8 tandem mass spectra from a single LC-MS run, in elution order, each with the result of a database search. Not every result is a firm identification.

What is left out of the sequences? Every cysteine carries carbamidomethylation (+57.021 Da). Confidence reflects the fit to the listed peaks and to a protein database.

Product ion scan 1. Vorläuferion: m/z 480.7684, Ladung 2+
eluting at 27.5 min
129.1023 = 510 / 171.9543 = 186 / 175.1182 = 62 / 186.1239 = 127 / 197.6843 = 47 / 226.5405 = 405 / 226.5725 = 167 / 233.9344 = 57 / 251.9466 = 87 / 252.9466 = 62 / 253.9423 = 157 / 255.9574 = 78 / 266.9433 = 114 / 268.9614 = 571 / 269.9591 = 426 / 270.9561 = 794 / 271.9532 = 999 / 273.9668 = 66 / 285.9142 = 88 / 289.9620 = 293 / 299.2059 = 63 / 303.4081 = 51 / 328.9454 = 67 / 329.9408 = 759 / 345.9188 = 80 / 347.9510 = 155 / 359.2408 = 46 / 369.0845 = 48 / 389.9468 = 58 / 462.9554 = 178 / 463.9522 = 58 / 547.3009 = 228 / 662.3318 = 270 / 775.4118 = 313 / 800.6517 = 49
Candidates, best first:
* GKLDGMALR | 90%
Precursor error: +0.0 ppm
Cleavages seen: 5 of 8
Taxon: Fervidobacterium pennivorans
Residues the ladder does not order: G1-K2, G5-M6, A7-L8
Peak annotations: 175.1182 (y1), 186.1239 (b2), 299.2059 (b3), 359.2408 (y3), 547.3009 (y5), 662.3318 (y6), 775.4118 (y7)

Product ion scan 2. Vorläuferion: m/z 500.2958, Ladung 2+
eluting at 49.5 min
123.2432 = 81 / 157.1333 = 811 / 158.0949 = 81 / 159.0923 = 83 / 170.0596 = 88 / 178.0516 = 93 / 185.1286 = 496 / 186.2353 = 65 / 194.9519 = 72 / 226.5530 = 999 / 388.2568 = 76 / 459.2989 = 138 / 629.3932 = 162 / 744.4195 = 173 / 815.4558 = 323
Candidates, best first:
* ALADAVAQIK | 99%
Precursor error: +1.0 ppm
Cleavages seen: 5 of 9
Taxon: Fervidobacterium pennivorans
Residues the ladder does not order: A1-L2, A5-V6, Q8-K10
Peak annotations: 157.1333 (a2), 185.1286 (b2), 388.2568 (y3), 459.2989 (y4), 629.3932 (y6), 744.4195 (y7), 815.4558 (y8)

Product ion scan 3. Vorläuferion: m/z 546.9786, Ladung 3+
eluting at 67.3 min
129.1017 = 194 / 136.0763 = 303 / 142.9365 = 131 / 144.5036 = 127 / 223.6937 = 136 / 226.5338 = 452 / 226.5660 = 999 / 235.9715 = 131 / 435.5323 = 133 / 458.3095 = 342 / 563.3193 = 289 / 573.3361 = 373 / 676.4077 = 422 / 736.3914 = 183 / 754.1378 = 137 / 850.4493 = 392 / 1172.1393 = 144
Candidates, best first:
* KAISYIINYDAVIR | 90%
Precursor error: -0.1 ppm
Cleavages seen: 6 of 13
Taxon: Fervidobacterium pennivorans
Residues the ladder does not order: K1-Y5, A11-R14
Peak annotations: 136.0763 (imm. Y), 458.3095 (y4), 563.3193 (b5), 573.3361 (y5), 676.4077 (b6), 736.3914 (y6), 850.4493 (y7)

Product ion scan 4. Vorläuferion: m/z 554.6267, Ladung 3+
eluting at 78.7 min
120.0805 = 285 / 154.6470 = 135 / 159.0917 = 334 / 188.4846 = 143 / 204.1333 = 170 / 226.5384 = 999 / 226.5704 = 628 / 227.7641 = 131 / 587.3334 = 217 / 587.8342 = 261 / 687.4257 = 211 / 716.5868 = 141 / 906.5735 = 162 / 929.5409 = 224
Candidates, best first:
* WTSNPFELVIRDGK | 90%
Precursor error: +0.6 ppm
Cleavages seen: 4 of 13
Taxon: Fervidobacterium pennivorans
Residues the ladder does not order: W1-N4, P5-F6, E7-L8, V9-D12, G13-K14
Peak annotations: 120.0805 (imm. F), 159.0917 (imm. W), 204.1333 (y2), 587.3334 (y10++), 587.8342 (y10++ iso1), 687.4257 (y6), 929.5409 (y8)

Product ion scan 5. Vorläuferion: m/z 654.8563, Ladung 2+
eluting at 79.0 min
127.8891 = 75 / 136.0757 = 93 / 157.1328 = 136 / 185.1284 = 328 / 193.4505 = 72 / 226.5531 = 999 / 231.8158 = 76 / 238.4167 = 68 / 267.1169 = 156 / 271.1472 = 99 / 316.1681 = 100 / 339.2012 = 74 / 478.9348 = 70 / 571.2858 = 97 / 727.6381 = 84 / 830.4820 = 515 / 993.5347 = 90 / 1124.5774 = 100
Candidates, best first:
* IAMYPAGLTMLK | 90%
Precursor error: -0.1 ppm
Cleavages seen: 3 of 11
Taxon: Fervidobacterium pennivorans
Residues the ladder does not order: I1-A2, P5-K12
Peak annotations: 136.0757 (imm. Y), 157.1328 (a2), 185.1284 (b2), 316.1681 (b3), 339.2012 (PAGL internal), 571.2858 (PAGLTM internal), 830.4820 (y8), 993.5347 (y9), 1124.5774 (y10)

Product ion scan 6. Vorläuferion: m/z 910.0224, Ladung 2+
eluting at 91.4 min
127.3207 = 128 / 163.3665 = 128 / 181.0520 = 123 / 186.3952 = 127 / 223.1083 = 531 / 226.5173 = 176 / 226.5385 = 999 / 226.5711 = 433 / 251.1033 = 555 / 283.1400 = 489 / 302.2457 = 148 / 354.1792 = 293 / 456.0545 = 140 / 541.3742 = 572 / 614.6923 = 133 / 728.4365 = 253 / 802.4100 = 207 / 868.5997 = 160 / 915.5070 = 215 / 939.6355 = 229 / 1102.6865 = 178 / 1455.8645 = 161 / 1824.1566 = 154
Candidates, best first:
* SYIPGQAYATLIPVVVK | 90%
Precursor error: +0.6 ppm
Cleavages seen: 6 of 16
Taxon: Fervidobacterium pennivorans
Residues the ladder does not order: S1-Y2, P4-A7, T10-I12, P13-K17
Peak annotations: 223.1083 (a2), 251.1033 (b2), 283.1400 (PGQ internal), 354.1792 (PGQA internal), 541.3742 (y5), 728.4365 (y14++), 868.5997 (y8), 939.6355 (y9), 1102.6865 (y10), 1455.8645 (y14)

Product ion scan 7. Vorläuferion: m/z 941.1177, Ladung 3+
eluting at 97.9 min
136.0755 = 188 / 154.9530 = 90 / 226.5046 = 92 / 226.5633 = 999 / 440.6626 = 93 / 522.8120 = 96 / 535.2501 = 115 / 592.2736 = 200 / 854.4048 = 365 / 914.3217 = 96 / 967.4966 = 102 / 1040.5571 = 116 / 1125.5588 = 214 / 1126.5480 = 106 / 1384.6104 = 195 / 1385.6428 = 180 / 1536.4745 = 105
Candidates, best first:
* YTTGYPIWSSPAIGSDGTIYVGSWDK | 60%
Peak annotations: 136.0755 (imm. Y), 535.2501 (y4), 592.2736 (y5), 854.4048 (y7), 967.4966 (y8), 1125.5588 (y10)

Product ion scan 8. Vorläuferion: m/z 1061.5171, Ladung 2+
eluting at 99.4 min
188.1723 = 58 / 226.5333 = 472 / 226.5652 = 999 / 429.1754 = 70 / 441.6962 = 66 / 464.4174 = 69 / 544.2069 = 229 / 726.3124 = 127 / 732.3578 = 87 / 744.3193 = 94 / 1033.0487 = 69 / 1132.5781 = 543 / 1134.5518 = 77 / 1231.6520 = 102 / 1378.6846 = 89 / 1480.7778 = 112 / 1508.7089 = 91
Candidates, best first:
* (pyro)-QLGM(ox)DVTFVPGDFNTLVNR | 90%
Precursor error: -0.2 ppm
Cleavages seen: 5 of 18
Taxon: Fervidobacterium pennivorans
Residues the ladder does not order: Q1-M4, V6-T7, P10-R19
Peak annotations: 429.1754 (b4), 544.2069 (b5), 726.3124 (b7-H2O), 744.3193 (b7), 1132.5781 (y10), 1231.6520 (y11), 1378.6846 (y12)

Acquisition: The biological source of the sample is Fervidobacterium pennivorans DSM 9078. Experimental condition: strain: DSM 9078; genome: CP003260. Cleavage enzyme: trypsin. The spectra were recorded on Orbitrap Exploris 480.